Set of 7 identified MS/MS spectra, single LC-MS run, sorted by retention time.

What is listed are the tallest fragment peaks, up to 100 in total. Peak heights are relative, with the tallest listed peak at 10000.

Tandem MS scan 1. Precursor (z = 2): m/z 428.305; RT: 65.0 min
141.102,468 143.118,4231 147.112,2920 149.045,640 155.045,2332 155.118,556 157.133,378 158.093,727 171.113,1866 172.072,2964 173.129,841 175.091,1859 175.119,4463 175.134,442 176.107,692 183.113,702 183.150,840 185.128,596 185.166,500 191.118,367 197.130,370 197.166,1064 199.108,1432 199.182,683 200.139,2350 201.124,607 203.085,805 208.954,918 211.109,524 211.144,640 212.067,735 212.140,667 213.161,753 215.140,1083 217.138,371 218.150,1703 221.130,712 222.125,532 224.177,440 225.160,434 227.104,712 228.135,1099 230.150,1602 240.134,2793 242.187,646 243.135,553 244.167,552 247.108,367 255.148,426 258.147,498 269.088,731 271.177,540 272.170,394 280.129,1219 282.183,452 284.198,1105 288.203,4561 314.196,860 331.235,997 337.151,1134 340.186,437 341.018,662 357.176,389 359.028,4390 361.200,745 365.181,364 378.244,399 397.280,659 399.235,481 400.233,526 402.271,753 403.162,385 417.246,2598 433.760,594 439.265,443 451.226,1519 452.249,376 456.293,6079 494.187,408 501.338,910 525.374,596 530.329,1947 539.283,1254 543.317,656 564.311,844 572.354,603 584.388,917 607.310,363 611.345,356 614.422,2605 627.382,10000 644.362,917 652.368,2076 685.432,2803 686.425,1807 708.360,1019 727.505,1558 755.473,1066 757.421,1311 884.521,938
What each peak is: 147.11 = y(1) +K, 218.15 = y(2) +A, 331.24 = y(3) +L, 402.27 = y(4) +A, 501.34 = y(5) +V, 614.42 = y(6) +L, 727.51 = y(7) +L, 242.19 = b(2) +KL, 525.37 = b(5) +LVA, 200.14 = y(2)-18, 201.12 = y(2)-17, 224.18 = b(2)-18, 225.16 = b(2)-17
Peptide call: KLLVALAK
How sure: 0.90
Theoretical neutral mass: 854.5953 Da
Cleavages seen: 7 of 7
Source protein: Annexin A2 (Anxa2, Q07936)
Probably mixed in: GNNLEKPLELR [z=3] - 172.07 = b(2), 175.12 = y(1), 288.20 = y(2), 417.25 = y(3), 530.33 = y(4), 627.38 = y(5), 755.47 = y(6), 884.52 = y(7)

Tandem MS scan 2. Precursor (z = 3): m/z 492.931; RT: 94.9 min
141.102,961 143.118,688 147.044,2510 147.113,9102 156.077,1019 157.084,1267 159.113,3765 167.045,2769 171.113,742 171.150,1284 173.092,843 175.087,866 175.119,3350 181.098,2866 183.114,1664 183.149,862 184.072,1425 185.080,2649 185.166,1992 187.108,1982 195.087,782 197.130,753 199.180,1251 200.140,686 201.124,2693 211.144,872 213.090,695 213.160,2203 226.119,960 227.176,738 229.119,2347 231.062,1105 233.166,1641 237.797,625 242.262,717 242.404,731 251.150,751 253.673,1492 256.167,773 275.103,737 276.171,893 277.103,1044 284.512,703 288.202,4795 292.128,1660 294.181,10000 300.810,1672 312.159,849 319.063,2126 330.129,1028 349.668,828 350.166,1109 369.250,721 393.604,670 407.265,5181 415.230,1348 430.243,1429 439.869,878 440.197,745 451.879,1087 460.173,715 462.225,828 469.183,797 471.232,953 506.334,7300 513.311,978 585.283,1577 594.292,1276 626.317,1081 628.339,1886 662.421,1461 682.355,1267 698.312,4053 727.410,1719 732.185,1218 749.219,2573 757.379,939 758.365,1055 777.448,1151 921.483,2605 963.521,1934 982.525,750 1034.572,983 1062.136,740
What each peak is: 513.31 = y(5), 628.34 = y(6) +D, 727.41 = y(7) +V, 921.48 = y(9) +GH, 1034.57 = y(10) +L, 682.36 = y(13)^2 +DDV, 229.12 = b(2) +LD, 201.12 = a(2)
Peptide call: LDDVLGHVDRGPAL
How sure: 0.90
Theoretical neutral mass: 1475.7732 Da
Cleavages seen: 7 of 13
Source protein: O-phosphoseryl-tRNA(Sec) selenium transferase (Sepsecs, A6IJH3)

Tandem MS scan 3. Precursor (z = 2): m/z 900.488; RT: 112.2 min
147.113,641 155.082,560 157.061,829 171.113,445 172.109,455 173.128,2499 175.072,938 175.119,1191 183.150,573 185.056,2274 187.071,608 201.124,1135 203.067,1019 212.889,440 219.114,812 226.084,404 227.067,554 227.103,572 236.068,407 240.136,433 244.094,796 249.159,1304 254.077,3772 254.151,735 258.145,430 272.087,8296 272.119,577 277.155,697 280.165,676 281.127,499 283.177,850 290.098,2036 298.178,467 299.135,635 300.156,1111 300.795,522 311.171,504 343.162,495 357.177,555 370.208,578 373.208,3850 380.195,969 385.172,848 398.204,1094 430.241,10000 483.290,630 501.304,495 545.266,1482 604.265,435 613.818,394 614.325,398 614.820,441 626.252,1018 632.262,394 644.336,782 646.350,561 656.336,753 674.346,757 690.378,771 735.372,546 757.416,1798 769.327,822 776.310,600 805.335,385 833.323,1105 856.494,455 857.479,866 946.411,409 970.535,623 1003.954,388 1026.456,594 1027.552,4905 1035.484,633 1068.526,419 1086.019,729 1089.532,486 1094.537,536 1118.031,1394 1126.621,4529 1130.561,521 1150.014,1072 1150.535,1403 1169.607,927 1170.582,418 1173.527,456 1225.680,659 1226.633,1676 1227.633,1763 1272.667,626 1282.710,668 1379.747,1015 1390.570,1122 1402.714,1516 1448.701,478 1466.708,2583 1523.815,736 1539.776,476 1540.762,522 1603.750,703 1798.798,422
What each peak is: 175.12 = y(1) +R, 430.24 = y(4) +PSA, 545.27 = y(5) +D, 644.34 = y(6) +V, 757.42 = y(7) +L, 856.49 = y(8) +V, 970.54 = y(9) +N, 1027.55 = y(10) +G, 1126.62 = y(11) +V, 1225.68 = y(12) +V, 1282.71 = y(13) +G, 1379.75 = y(14) +P, 690.38 = y(14)^2, 1523.82 = y(16) +SG, 277.16 = b(2) +LY, 674.35 = b(7), 656.34 = b(7)-18, 249.16 = a(2), 254.15 = int(PGV), 299.14 = int(SGPG), 311.17 = int(GPGV), 370.21 = int(VVGN)
Peptide call: LYSGPGVVGNVLVDPSAR
How sure: 0.99
Theoretical neutral mass: 1798.9577 Da
Cleavages seen: 13 of 17
Source protein: Mannose-1-phosphate guanylyltransferase catalytic subunit beta (Gmppb, A6I329)
Probably mixed in: DSSLGGDYM(+15.99)GVHPMGLFWSM(+15.99)KPEK [z=3] - 147.11 = y(1), 203.07 = b(2), 290.10 = b(3), 373.21 = y(3), 501.30 = y(4), 735.37 = y(6), 1466.71 = y(12)

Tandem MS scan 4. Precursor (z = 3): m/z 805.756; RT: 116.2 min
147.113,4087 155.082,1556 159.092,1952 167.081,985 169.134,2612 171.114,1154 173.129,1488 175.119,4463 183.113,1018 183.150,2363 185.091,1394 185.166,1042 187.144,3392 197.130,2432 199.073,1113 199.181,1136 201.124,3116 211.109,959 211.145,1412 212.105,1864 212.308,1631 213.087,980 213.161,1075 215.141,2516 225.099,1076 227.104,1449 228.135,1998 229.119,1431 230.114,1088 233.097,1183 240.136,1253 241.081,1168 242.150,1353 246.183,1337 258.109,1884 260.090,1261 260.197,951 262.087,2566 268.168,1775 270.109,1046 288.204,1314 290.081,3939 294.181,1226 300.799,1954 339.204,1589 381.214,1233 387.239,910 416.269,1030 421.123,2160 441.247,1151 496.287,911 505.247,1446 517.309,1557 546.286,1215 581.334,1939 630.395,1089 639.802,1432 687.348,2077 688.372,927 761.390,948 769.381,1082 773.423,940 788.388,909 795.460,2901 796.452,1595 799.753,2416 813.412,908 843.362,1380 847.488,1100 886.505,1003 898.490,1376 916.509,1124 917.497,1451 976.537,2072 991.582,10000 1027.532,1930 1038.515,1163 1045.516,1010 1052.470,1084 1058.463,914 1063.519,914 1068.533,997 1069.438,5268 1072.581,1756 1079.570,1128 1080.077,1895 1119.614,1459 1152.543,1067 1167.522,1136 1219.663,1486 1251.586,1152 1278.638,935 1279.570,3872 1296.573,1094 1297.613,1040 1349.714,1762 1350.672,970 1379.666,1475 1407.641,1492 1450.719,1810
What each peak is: 147.11 = y(1) +K, 294.18 = y(2) +F, 381.21 = y(3) +S, 581.33 = y(5) +SL, 795.46 = y(7) +TL, 991.58 = y(9) +PV, 1079.57 = y(19)^2, 258.11 = b(2) +QE, 847.49 = y(15)-18^2, 241.08 = b(2)-17, 1069.44 = b(9)-17, 1279.57 = b(11)-17, 639.80 = b(11)-18^2, 1407.64 = b(12)-17, 230.11 = a(2), 799.75 = parent-18^3, 339.20 = int(PIQ), 1080.08 = y(19)^2 isotope
Peptide call: QEESTERPEPIQPVTLSLSFK
How sure: 0.90
Theoretical neutral mass: 2414.2329 Da
Cleavages seen: 7 of 20
Source protein: Selenocysteine-specific elongation factor (Eefsec, A0A8I6AN39)

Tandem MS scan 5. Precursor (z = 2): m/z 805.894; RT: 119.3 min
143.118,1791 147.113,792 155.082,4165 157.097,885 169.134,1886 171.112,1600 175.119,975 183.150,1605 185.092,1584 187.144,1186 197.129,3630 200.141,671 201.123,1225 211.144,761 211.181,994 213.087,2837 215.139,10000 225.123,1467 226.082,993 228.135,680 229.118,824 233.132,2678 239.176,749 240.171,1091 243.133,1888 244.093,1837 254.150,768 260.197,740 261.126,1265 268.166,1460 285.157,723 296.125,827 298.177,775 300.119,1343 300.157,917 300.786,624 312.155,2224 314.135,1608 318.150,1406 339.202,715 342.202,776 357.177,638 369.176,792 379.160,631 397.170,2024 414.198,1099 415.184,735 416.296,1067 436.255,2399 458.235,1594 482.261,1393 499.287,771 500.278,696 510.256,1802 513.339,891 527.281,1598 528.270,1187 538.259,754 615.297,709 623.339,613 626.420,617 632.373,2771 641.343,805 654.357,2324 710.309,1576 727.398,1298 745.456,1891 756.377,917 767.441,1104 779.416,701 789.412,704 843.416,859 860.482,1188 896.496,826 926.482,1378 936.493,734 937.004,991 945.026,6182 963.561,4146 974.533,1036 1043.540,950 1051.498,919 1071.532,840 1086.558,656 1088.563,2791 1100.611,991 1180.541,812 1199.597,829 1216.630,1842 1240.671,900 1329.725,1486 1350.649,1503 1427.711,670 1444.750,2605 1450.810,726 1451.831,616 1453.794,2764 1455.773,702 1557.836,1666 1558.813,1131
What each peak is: 147.11 = y(1) +K, 538.26 = y(4) +NYN, 710.31 = y(6) +GD, 936.49 = y(8) +LI, 1051.50 = y(9) +D, 1180.54 = y(10) +E, 261.13 = b(2) +M(+15.99)I, 318.15 = b(3) +G, 1350.65 = b(12), 197.13 = b(2)-64, 254.15 = b(3)-64, 233.13 = a(2)
Peptide call: M(+15.99)IGLEDLIGDNYNK
How sure: 0.90
Theoretical neutral mass: 1609.7658 Da
Cleavages seen: 9 of 13
Source protein: FGGY carbohydrate kinase domain-containing protein (Fggy, F1LSP9)
Probably mixed in: GPIVTNEYHC(+57.02)LGC(+57.02)MHPISVDSPELGPVLK [z=4] - 155.08 = b(2), 260.20 = y(2), 268.17 = b(3), 513.34 = y(5), 626.42 = y(6), 1240.67 = y(12), 1450.81 = y(14)

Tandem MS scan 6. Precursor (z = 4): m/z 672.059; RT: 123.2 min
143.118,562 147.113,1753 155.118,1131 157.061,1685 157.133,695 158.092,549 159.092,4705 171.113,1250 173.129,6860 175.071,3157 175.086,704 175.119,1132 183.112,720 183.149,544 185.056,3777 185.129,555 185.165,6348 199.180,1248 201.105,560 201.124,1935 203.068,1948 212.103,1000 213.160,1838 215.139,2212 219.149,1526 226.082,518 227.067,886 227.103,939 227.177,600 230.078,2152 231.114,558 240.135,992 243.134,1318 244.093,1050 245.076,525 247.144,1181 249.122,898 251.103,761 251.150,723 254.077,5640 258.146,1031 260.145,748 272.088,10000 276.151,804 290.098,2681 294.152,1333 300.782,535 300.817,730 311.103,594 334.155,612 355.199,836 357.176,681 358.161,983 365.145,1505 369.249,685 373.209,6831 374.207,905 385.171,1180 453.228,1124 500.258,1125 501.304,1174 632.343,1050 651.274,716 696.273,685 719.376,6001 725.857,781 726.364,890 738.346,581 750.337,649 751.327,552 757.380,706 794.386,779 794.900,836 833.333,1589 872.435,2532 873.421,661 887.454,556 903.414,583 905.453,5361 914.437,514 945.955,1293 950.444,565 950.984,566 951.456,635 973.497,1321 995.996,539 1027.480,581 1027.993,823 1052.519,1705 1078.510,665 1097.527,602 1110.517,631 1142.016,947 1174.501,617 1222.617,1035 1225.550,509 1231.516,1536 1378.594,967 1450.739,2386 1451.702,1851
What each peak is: 147.11 = y(1) +K, 276.15 = y(2) +E, 373.21 = y(3) +P, 501.30 = y(4) +K, 632.34 = y(5) +M, 719.38 = y(6) +S, 905.45 = y(7) +W, 453.23 = y(7)^2, 1052.52 = y(8) +F, 1222.62 = y(10) +GL, 1450.74 = y(12) +PM, 725.86 = y(12)^2, 794.39 = y(13)^2 +H, 872.44 = y(15)^2 +GV, 945.96 = y(16)^2 +M(+15.99), 1027.48 = y(17)^2 +Y, 1142.02 = y(20)^2 +GGD, 203.07 = b(2) +DS, 290.10 = b(3) +S, 258.15 = y(2)-18, 355.20 = y(3)-18, 887.45 = y(7)-18, 185.06 = b(2)-18, 272.09 = b(3)-18, 385.17 = b(4)-18, 175.07 = a(2), 143.12 = int(LG-28), 171.11 = int(LG), 173.13 = int(SL-28), 183.11 = int(SL-18), 201.12 = int(SL), 227.10 = int(PE), 230.08 = int(GGD), 311.10 = int(YM(+15.99)), 334.16 = int(FW), 159.09 = imm W, 726.36 = y(12)^2 isotope
Peptide call: DSSLGGDYM(+15.99)GVHPMGLFWSMKPEK
How sure: 0.99
Theoretical neutral mass: 2684.2073 Da
Cleavages seen: 17 of 23
Source protein: Bile acid-CoA:amino acid N-acyltransferase (Baat, Q63276)

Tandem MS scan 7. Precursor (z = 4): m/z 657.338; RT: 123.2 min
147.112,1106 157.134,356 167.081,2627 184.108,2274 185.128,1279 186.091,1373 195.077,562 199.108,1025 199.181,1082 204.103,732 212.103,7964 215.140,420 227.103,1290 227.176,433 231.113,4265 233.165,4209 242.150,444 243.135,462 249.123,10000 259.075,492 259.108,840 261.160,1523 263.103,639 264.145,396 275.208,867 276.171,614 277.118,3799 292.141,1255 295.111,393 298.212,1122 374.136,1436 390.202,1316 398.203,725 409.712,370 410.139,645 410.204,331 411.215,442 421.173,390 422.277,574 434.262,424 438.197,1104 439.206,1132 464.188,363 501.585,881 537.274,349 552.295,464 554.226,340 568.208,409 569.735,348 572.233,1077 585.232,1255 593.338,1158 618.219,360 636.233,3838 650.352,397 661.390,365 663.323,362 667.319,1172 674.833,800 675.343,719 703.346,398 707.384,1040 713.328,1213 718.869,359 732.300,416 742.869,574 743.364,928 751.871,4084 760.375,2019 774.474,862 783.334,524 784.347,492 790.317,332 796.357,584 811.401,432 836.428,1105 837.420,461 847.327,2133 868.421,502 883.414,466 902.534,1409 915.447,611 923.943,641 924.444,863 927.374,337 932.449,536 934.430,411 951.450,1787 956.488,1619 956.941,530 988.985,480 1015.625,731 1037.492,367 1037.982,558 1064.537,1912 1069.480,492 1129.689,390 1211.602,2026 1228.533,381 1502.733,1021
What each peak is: 398.20 = y(3) +HEL, 663.32 = y(5) +HQ, 760.38 = y(6) +P, 956.49 = y(8) +PV, 811.40 = y(14)^2, 868.42 = y(15)^2 +N, 932.45 = y(16)^2 +Q, 988.99 = y(17)^2 +I, 261.16 = b(2) +FI, 537.27 = b(4) +FE, 650.35 = b(5) +L, 243.14 = y(2)-18, 923.94 = y(16)-17^2, 233.17 = a(2), 924.44 = y(16)-17^2 isotope
Peptide call: FIFELIQNADTYSKPVPHQHEL
How sure: 0.90
Theoretical neutral mass: 2625.3227 Da
Cleavages seen: 10 of 21
Source protein: N-fatty-acyl-amino acid synthase/hydrolase PM20D1 (Pm20d1, A6IC31)
Probably mixed in: LALIQLQVSSIK [z=2] - 147.11 = y(1), 185.13 = b(2), 298.21 = b(3), 434.26 = y(4), 661.39 = y(6), 774.47 = y(7), 902.53 = y(8)

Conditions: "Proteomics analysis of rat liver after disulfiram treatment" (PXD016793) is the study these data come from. The sample originates from Rattus norvegicus. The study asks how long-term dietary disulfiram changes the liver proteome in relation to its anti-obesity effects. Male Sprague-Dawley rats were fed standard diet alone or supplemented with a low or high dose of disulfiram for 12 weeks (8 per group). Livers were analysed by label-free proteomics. The peptides result from digestion with trypsin. Acquired on Q Exactive with HCD.